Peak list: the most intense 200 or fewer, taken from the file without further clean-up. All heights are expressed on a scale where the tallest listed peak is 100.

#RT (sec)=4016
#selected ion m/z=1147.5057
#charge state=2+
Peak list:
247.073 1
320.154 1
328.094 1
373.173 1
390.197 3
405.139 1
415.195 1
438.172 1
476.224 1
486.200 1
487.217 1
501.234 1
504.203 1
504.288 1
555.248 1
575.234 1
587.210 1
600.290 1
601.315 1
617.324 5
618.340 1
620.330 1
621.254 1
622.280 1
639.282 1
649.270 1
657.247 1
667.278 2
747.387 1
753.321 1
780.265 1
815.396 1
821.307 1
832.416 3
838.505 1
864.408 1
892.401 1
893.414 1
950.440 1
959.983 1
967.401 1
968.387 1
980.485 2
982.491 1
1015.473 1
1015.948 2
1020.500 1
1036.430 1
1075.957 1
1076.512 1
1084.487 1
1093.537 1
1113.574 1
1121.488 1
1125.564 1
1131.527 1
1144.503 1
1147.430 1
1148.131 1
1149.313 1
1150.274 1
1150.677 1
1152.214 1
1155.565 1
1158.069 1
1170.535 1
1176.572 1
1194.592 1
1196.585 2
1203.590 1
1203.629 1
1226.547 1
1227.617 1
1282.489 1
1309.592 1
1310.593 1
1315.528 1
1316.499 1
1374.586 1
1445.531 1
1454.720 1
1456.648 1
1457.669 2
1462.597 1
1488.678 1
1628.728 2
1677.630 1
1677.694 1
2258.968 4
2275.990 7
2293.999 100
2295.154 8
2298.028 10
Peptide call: YTMDGVGNFDTNFSQNINEK
How sure: 0.90
Other possibilities: n/a
Mods: none | Formula: C98H144N26O36S | Calculated mass: 2292.9957 Da | Precursor mass error: +0.5 ppm | Share of listed intensity explained: 59% | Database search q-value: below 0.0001 | Observed mass: 2292.997 Da | Stretches of unproven order: Y1-D4, G5-V6, G7-N8, D10-T11, S14-Q15, N16-I17, N18-K20
Ion assignments:
390.197  y3 +NEK
617.324  y5 +NI
832.416  y7 +SQ
1093.537  y9 +NF
1309.592  y11 +DT
1456.648  y12 +F
892.401  y16^2
667.278  b6
1315.528  b12
1462.597  b13 +F
1677.694  b15 +SQ
373.173  y3-NH3
600.290  y5-NH3
815.396  y7-NH3
1076.512  y9-NH3
1176.572  y10-H2O
649.270  b6-H2O
821.307  b8-NH3
967.401  b9-H2O
968.387  b9-NH3
639.282  a6
2293.999  prec
1310.593  y11 M+1

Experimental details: Sample source (organism): Flavobacterium johnsoniae. Conditions of this sample: medium: CYE medium. Enzyme used for proteolysis: trypsin. What were the spectra measured on? timsTOF Pro.